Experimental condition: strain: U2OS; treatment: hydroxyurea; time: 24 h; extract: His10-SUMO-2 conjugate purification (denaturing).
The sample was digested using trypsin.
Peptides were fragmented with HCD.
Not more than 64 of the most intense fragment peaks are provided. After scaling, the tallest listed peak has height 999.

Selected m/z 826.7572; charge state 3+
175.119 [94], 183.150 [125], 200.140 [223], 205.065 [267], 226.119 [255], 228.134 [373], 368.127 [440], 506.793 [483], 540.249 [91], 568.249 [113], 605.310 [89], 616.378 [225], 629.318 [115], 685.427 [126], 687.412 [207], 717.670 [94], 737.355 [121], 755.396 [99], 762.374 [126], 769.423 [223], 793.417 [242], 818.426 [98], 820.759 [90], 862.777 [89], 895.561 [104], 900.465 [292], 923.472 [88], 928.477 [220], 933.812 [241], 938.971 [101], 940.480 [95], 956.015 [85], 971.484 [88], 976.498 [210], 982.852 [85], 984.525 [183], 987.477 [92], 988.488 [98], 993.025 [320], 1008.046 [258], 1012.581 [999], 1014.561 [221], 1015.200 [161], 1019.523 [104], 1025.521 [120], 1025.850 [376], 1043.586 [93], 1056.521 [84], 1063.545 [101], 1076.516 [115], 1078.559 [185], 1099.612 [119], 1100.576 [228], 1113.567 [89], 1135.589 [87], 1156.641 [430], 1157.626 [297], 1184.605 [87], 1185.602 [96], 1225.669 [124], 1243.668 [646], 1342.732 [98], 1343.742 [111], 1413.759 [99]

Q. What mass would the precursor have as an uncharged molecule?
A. Evaluating 3 × (m/z − 1.00728) gives 2477.250 Da.

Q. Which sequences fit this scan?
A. GM[Oxidation]YLSPEGLTAVSGSPDLANLTLR (0.99)

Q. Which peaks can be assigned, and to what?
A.
- 1012.581: y(9)
- 1243.668: y(12)
- 506.793: y(9)²⁺
- 368.127: b(3)
- 1156.641: y(11)
- 205.065: b(2)
- 616.378: y(5)
- 687.412: y(6)
- 1225.669: y(12)-H2O
- 1099.612: y(10)
- 568.249: b(5)
- 1343.742: y(13) isotope
- 1413.759: y(14)
- 1342.732: y(13)
- 175.119: y(1)
- 540.249: a(5)
- 820.759: precursor-H2O³⁺
- 956.015: y(19)²⁺

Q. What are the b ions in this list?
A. b2, b3 and b5.

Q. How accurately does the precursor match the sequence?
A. theoretical_mz=826.7563; error=+1.0 ppm.